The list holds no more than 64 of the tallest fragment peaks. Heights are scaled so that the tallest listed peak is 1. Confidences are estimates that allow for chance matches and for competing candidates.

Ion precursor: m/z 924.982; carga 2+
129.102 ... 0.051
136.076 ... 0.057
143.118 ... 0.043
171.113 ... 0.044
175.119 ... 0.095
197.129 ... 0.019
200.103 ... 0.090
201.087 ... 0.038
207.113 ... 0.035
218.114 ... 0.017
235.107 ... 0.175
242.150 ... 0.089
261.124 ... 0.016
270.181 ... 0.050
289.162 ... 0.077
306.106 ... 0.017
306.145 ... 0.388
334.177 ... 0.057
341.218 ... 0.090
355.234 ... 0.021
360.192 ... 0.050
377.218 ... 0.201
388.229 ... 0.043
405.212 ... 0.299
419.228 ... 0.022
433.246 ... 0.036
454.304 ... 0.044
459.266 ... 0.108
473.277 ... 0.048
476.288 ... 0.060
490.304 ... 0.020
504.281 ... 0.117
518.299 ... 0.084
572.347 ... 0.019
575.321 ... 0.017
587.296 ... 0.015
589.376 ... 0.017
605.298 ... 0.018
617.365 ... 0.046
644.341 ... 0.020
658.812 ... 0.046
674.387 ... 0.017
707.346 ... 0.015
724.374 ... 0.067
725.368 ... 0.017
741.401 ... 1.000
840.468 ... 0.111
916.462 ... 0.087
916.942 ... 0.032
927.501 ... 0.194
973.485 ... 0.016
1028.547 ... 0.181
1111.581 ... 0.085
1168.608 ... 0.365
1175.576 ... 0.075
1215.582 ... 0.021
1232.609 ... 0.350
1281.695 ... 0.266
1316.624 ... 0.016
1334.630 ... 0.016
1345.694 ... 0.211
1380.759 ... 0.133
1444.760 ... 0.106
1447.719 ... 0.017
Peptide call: YAAVVLGM(+15.99)TSVPGQAVNR, probability 0.99
Formula: C80H133N23O25S
Theoretical neutral mass: 1847.9564 Da
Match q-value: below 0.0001
Protein: Probable acetyl-CoA acetyltransferase (FRAAL3973, Q0RIQ2)
Taxon: Frankia alni
Precursor neutral mass: 1847.949 Da
Order not fixed by the main ion series: Y1-A2, G13-Q14
Fragment assignments: imm(Y) 136.076; int AV-CO 143.118; int AV 171.113; y1 175.119; int VP 197.129; int QA 200.103; a2 207.113; b2 235.107; int AAV 242.150; int AVV 270.181; y2 289.162; b3 306.145; int AAVV 341.218; a4 377.218; y3 388.229; b4 405.212; y4 459.266; a5 476.288; b5 504.281; b6 617.365; y6 644.341; b7 674.387; y7-NH3 724.374; y7 741.401; y8 840.468; y9 927.501; y10 1028.547; y11-CH4SO 1111.581; y12-CH4SO 1168.608; y11 1175.576; y12-NH3 1215.582; y12 1232.609; y13-CH4SO 1281.695; y13 1345.694; y14-CH4SO 1380.759; y14 1444.760

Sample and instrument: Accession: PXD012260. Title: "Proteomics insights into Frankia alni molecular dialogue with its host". Sample from Frankia alni ACN14a. Sample details: strain: ACN14a. Protein cleavage by trypsin. Mass spectrometer: Q Exactive.